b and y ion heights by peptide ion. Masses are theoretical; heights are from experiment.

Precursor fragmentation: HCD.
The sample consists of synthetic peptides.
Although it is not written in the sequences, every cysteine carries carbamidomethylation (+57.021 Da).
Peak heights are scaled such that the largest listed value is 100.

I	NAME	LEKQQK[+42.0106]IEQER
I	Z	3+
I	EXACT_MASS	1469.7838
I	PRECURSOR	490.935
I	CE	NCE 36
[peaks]
175.119 = 33.0 y1, 243.134 = 12.0 b2, 304.162 = 13.0 y2, 432.220 = 35.0 y3,
499.287 = 11.0 b4, 561.263 = 100.0 y4, 584.322 = 6.0 b9 2+, 614.836 = 20.0 y9 2+,
627.346 = 5.0 b5, 674.347 = 74.0 y5, 679.357 = 10.0 y10 2+, 844.452 = 40.0 y6,
972.511 = 37.0 y7, 1100.569 = 28.0 y8

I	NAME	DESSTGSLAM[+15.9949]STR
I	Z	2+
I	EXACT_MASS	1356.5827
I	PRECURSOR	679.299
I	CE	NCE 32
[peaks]
175.119 = 12.0 y1, 245.077 = 100.0 b2, 276.167 = 9.0 y2, 332.109 = 24.0 b3,
347.681 = 2.0 y6 2+, 363.199 = 21.0 y3, 510.234 = 23.0 y4, 513.748 = 2.0 y10 2+,
581.271 = 54.0 y5, 694.355 = 29.0 y6, 781.387 = 32.0 y7, 838.409 = 85.0 y8,
939.456 = 52.0 y9, 1026.488 = 35.0 y10, 1113.521 = 33.0 y11

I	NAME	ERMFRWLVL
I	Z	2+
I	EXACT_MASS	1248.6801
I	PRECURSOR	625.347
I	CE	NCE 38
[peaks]
132.102 = 28.0 y1, 231.170 = 33.3 y2, 286.151 = 30.7 b2, 360.684 = 81.3 b5 2+,
417.191 = 5.3 b3, 453.724 = 28.0 b6 2+, 510.266 = 37.3 b7 2+, 559.800 = 42.7 b8 2+,
560.826 = 100.0 y8 2+, 564.260 = 13.3 b4, 686.435 = 8.0 y5, 833.503 = 33.3 y6,
964.544 = 74.7 y7, 1019.524 = 5.3 b7